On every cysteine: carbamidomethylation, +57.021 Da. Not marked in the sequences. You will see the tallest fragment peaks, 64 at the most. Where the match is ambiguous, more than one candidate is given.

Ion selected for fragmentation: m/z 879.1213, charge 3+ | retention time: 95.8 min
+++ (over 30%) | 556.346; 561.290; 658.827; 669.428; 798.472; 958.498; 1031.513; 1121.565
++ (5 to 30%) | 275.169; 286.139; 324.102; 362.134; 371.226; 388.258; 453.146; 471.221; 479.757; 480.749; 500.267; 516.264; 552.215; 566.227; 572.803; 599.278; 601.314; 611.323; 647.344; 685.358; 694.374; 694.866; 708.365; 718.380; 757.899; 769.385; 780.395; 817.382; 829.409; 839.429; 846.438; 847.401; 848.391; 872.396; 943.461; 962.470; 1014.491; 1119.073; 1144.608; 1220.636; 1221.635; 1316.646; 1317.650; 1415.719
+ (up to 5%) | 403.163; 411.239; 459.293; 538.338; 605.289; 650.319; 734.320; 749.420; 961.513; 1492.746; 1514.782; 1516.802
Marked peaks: none
Candidates, best first: unassigned

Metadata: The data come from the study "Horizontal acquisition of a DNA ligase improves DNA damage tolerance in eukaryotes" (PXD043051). The sample is from Adineta vaga. The sample: material: whole animal soluble protein extract. The proteins had been digested by trypsin. Spectra from timsTOF Pro.